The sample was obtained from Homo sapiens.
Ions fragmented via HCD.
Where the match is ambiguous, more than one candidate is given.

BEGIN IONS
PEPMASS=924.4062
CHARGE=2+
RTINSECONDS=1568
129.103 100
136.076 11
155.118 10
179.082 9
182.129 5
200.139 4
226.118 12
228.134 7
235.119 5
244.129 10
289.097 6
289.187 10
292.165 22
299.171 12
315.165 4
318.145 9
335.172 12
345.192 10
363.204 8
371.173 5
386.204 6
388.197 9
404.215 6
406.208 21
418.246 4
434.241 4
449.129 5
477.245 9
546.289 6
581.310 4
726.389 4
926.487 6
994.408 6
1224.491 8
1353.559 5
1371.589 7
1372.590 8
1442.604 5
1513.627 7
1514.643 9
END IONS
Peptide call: (+43.01)-YKAAFTEC(+57.02)C(+57.02)QAADKAA (0.99)
Theoretical neutral mass: 1846.7978 Da; Protein: Albumin (ALB, P02768); Protein positions: 185-200; Protein's organism: Homo sapiens; Precursor neutral mass: 1846.798 Da
Peak labels: [(406.208, "b3"), (335.172, "b2"), (136.076, "imm Y"), (289.187, "y3"), (388.197, "b3-H2O"), (179.082, "a1"), (1514.643, "y14 isotope"), (477.245, "b4"), (318.145, "b2-NH3"), (1224.491, "y11"), (1513.627, "y14"), (404.215, "y4"), (386.204, "y4-H2O"), (546.289, "y6"), (994.408, "y9"), (1442.604, "y13"), (1353.559, "y12-H2O"), (449.129, "internal C(+57.02)C(+57.02)Q"), (315.165, "internal ADK"), (418.246, "internal KAAF")]